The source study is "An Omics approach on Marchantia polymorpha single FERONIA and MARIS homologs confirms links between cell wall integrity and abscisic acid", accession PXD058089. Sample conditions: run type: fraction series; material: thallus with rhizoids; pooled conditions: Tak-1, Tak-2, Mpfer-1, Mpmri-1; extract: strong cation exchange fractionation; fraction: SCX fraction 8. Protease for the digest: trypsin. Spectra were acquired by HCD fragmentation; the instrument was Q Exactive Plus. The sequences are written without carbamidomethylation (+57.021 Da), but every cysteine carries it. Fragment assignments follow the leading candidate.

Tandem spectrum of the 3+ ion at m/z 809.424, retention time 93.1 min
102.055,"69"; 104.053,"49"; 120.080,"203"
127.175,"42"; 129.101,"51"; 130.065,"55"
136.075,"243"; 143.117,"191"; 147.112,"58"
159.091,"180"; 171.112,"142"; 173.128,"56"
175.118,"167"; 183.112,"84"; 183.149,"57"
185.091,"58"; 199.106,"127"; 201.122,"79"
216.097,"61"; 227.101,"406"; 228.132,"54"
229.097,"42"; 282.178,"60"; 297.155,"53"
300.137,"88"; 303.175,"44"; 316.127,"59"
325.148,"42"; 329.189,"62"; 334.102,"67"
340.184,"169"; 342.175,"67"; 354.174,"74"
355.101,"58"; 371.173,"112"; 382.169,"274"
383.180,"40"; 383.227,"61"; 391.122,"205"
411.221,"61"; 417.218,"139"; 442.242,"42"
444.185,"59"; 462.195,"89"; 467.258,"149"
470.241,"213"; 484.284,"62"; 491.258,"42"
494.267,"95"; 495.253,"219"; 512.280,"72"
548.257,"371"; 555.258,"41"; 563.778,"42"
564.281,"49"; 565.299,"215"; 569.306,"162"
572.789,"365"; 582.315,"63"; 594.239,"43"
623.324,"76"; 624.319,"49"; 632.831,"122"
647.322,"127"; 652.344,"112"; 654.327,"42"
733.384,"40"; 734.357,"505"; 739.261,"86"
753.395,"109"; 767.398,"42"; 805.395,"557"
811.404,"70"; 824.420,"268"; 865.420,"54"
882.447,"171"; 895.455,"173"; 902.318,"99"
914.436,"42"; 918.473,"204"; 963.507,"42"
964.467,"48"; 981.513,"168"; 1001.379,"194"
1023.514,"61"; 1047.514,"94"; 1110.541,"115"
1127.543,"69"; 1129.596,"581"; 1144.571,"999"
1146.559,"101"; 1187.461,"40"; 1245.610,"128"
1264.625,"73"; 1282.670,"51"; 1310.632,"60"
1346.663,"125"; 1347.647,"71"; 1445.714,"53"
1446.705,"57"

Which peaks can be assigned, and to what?
102.055 immonium E, 104.053 immonium M, 143.117 a2, 171.112 b2, 173.128 internal VT-CO, 175.118 y1, 183.112 internal VT-H2O, 199.106 internal TP, 201.122 internal VT, 227.101 internal PE, 228.132 b3, 229.097 internal PM, 300.137 internal PMA, 303.175 y2, 325.148 b4-NH3, 340.184 internal PEI, 342.175 b4, 371.173 internal PMAA, 382.169 b5-NH3, 411.221 internal PEIA, 417.218 y3, 470.241 internal PMAAV, 484.284 a6, 494.267 b6-H2O, 495.253 b6-NH3, 512.280 b6, 548.257 y4, 563.778 y10-H2O²⁺, 564.281 y10-NH3²⁺, 569.306 internal PMAAVV, 572.789 y10²⁺, 647.322 y5, 734.357 y6, 805.395 y7, 811.404 b9, 865.420 b10-NH3, 882.447 b10, 918.473 y8, 963.507 b11-H2O, 981.513 b11, 1047.514 y9, 1127.543 y10-NH3, 1144.571 y10, 1245.610 y11, 1282.670 b14, 1346.663 y12

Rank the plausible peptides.
1. GIGNGLPMAAVVTTPEIASVMNQR - 99%